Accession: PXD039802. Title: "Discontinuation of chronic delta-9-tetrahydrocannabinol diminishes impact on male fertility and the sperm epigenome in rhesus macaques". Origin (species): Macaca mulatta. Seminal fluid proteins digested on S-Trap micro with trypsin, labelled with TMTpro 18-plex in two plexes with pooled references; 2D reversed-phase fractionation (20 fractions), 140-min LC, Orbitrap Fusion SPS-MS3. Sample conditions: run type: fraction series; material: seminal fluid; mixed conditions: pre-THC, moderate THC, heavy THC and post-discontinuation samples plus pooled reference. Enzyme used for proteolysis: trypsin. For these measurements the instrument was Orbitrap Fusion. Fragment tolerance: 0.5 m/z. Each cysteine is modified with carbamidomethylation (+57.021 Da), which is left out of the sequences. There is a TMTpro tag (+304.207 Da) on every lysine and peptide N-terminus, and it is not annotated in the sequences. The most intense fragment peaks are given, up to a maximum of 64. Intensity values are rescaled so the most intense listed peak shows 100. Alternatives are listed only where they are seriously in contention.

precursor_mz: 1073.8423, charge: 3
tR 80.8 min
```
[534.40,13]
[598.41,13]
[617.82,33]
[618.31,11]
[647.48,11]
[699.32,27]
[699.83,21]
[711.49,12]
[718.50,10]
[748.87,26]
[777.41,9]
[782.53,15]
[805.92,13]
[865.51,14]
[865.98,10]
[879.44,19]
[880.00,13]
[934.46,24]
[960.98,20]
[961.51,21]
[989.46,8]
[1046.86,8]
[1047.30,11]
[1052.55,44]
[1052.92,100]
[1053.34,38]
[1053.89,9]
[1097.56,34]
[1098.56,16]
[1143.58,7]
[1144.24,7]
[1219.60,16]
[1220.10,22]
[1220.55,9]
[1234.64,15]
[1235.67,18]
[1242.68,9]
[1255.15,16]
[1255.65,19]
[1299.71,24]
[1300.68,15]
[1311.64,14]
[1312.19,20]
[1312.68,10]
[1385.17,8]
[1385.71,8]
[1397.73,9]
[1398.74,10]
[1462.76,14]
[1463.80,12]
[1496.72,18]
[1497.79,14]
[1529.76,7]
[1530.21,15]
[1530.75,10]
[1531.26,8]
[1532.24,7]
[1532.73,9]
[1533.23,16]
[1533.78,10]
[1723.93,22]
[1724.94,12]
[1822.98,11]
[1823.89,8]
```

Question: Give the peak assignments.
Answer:
598.41 → y(2) +M(+15.99)K
711.49 → y(3) +L
782.53 → y(4) +A
1242.68 → y(8)
1299.71 → y(9) +G
1462.76 → y(10) +Y
1723.93 → y(13) +GGF
1822.98 → y(14) +V
1143.58 → y(17)++ +YHY
718.50 → b(3) +YYS
934.46 → b(5) +SE
1097.56 → b(6) +Y
1234.64 → b(7) +H
617.82 → b(7)++
1397.73 → b(8) +Y
699.32 → b(8)++
1496.72 → b(9) +V
748.87 → b(9)++
879.44 → b(12)++ +GGF
960.98 → b(13)++ +Y
989.46 → b(14)++ +G
1219.60 → b(18)++
1255.15 → b(19)++ +A
1311.64 → b(20)++ +L
1385.17 → b(21)++ +M(+15.99)
777.41 → b(10)++ or a(4)
1098.56 → b(6) iso1
1300.68 → y(9) iso1
1398.74 → b(8) iso1
1463.80 → y(10) iso1
1497.79 → b(9) iso1
1724.94 → y(13) iso1
1823.89 → y(14) iso1

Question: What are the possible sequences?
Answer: YYSSEYHYVGGFYGGCNEALM(+15.99)K
Conf.: near certain, 99%
Close rivals: -

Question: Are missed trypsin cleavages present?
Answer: Count: 0.

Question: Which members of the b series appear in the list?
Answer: b3, b5, b6, b7, b8, b9, b12, b13, b14, b18, b19, b20 and b21.